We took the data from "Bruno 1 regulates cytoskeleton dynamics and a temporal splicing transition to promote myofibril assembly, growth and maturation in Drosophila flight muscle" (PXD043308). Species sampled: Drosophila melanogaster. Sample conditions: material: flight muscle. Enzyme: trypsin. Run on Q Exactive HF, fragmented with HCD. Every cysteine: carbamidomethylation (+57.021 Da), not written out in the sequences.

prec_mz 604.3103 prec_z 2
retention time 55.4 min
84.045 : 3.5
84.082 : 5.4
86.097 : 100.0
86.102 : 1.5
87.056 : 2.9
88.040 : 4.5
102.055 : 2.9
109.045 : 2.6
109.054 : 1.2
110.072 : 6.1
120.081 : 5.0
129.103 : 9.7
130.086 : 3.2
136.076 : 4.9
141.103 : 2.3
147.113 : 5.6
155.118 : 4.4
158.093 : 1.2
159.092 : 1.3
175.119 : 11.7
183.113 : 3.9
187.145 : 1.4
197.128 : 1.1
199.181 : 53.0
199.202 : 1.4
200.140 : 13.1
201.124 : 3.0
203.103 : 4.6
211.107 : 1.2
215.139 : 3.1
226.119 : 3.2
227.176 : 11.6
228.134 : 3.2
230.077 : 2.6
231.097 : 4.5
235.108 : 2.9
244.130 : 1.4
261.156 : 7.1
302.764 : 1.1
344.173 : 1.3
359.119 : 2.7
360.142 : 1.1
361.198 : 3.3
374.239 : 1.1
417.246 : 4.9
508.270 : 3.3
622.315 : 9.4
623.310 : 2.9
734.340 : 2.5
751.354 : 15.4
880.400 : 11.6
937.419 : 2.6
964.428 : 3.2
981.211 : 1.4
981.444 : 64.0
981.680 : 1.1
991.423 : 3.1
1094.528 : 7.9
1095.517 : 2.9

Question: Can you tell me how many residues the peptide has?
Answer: Its length is 9 residues.

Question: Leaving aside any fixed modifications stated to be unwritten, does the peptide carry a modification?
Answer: No modifications to list.

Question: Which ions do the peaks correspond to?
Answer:
| m/z | ion |
|---|---|
| 175.119 | y1 +R |
| 361.198 | y2 +W |
| 508.270 | y3 +F |
| 622.315 | y4 +N |
| 751.354 | y5 +E |
| 880.400 | y6 +E |
| 981.444 | y7 +T |
| 1094.528 | y8 +I |
| 227.176 | b2 +II |
| 158.093 | y1-NH3 |
| 344.173 | y2-NH3 |
| 964.428 | y7-NH3 |
| 199.181 | a2 |
| 187.145 | internal-IT-CO |
| 197.128 | internal-IT-H2O |
| 203.103 | internal-TE-CO |
| 215.139 | internal-IT |
| 231.097 | internal-TE |
| 360.142 | internal-TEE |
| 84.045 | immonium E-H2O |
| 86.097 | immonium L/I |
| 87.056 | immonium N |
| 102.055 | immonium E |
| 120.081 | immonium F |
| 159.092 | immonium W |

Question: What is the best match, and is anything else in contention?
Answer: {"IITEENFWR": 0.99}

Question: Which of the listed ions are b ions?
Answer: b2.